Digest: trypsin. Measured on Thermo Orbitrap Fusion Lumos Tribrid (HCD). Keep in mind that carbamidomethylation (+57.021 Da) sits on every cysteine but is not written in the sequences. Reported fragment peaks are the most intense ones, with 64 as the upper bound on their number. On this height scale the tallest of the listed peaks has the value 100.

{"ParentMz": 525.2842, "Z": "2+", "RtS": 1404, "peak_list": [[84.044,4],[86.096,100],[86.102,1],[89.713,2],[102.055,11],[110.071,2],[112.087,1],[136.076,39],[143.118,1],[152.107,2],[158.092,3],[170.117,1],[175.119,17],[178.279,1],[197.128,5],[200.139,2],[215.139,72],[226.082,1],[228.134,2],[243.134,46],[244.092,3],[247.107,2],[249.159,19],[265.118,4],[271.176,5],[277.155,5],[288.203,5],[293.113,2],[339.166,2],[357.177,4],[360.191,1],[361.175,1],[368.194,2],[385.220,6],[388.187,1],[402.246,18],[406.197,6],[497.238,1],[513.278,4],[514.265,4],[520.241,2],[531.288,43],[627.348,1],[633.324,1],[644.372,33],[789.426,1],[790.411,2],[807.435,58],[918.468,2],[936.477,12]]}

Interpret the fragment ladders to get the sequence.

The precursor ion (m/z 525.2842, charge 2+) has a neutral mass of 1048.554 Da.

The y ions, taken from the C-terminus, build up from water plus a proton (19.018):
y1 175.119: +156.101 = R
y2 288.203: +113.084 = L/I
y3 402.246: +114.043 = N
y4 531.288: +129.042 = E
y5 644.372: +113.084 = L/I
y6 807.435: +163.063 = Y
y7 936.477: +129.042 = E
Final y -> MH+: 113.08 = L/I

b ions in order from the N-terminus, measured from a proton (1.007):
b2 243.134: +242.127 = a gap consistent with E + L/I, or K + N
b3 406.197: +163.063 = Y

The match is LEYIENLR (calculated mass 1048.555 Da). The ladders do not distinguish L from I.

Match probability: 0.99
Annotated peaks: 86.096 [imm. L/I] | 215.139 [a(2)] | 807.435 [y(6)] | 243.134 [b(2)] | 531.288 [y(4)] | 136.076 [imm. Y] | 644.372 [y(5)] | 249.159 [internal YI-CO] | 402.246 [y(3)] | 175.119 [y(1)] | 936.477 [y(7)] | 102.055 [imm. E] | 406.197 [b(3)] | 385.220 [y(3)-NH3] | 288.203 [y(2)] | 277.155 [internal YI] | 271.176 [y(2)-NH3] | 514.265 [y(4)-NH3] | 84.044 [imm. E-H2O] | 265.118 [internal EY-CO] | 357.177 [internal IEN] | 513.278 [y(4)-H2O] | 158.092 [y(1)-NH3] | 244.092 [internal EN] | 918.468 [y(7)-H2O] | 293.113 [internal EY] | 790.411 [y(6)-NH3] | 200.139 [internal NL-CO] | 520.241 [internal YIEN] | 228.134 [internal NL] | 339.166 [internal IEN-H2O] | 627.348 [y(5)-NH3] | 226.082 [internal EN-H2O] | 388.187 [b(3)-H2O] | 789.426 [y(6)-H2O] | 112.087 [imm. R-NH3]